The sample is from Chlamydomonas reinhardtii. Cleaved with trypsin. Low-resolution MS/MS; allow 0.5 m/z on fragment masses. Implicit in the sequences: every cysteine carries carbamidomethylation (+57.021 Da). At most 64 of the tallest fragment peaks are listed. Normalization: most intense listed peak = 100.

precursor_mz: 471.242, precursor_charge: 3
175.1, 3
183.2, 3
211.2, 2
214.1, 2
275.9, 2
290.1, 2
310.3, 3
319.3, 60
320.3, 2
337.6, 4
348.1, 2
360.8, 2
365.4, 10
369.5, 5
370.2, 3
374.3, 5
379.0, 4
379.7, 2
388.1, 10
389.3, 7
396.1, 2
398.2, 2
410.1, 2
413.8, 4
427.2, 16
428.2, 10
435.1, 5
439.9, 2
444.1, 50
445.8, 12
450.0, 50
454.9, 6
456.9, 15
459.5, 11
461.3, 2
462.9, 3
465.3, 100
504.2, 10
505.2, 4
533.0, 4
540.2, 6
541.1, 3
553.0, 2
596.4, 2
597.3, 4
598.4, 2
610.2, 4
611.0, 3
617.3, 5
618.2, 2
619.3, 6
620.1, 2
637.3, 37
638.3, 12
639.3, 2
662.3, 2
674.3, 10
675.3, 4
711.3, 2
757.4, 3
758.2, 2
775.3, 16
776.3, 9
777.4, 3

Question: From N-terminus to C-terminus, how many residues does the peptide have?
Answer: 12 residues.

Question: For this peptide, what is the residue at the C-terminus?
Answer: Arginine, symbol R.

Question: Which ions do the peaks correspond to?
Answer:
* 175.1 = y1
* 290.1 = y2
* 427.2 = y3
* 540.2 = y4
* 637.3 = y5
* 319.3 = y5(2+)
* 454.9 = y8(2+)
* 504.2 = b4
* 617.3 = b5
* 674.3 = b6
* 337.6 = b6(2+)
* 775.3 = b7
* 388.1 = b7(2+)
* 445.8 = y8-18(2+)
* 757.4 = b7-18
* 465.3 = precursor-18(3+)
* 505.2 = b4+i
* 618.2 = b5+i
* 638.3 = y5+i
* 675.3 = b6+i
* 776.3 = b7+i

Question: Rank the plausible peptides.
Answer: RM[+15.9949]AEIGTPIHDR (99%)

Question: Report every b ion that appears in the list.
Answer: b4, b5, b6 and b7.